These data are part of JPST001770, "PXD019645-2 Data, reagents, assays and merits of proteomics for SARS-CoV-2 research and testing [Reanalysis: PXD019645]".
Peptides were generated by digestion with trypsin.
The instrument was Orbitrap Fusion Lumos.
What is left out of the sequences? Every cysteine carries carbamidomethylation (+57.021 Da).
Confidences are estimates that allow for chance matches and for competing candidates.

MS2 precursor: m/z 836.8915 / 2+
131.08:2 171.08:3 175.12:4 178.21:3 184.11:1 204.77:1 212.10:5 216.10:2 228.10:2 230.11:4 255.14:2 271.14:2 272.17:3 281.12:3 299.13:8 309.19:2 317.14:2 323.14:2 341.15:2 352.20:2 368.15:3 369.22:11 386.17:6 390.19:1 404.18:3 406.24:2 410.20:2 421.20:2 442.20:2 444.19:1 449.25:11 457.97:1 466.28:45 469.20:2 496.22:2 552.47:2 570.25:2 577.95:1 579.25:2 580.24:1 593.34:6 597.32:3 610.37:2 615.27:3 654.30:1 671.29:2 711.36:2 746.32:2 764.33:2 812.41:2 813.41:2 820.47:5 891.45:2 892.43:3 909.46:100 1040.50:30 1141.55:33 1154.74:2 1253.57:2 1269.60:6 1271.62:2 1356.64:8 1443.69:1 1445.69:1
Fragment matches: 175.12 (y1), 272.17 (y2), 369.22 (y3), 466.28 (y4), 597.32 (y5), 711.36 (y6), 812.41 (y7), 909.46 (y8), 1040.50 (y9), 1141.55 (y10), 1269.60 (y11), 1356.64 (y12), 1443.69 (y13), 230.11 (b3), 317.14 (b4), 404.18 (b5), 764.33 (b8), 255.14 (y2-NH3), 352.20 (y3-NH3), 449.25 (y4-NH3), 891.45 (y8-H2O), 892.43 (y8-NH3), 212.10 (b3-H2O), 299.13 (b4-H2O), 386.17 (b5-H2O), 615.27 (b7-H2O), 746.32 (b8-H2O), 216.10 (internal SQ), 444.19 (internal MPTN)
Candidate: AGTSSQTMPTNMPPPR
ID confidence: 99%
Close rivals: none
Elemental formula: C68H113N21O24S2 | Error: -1.5 ppm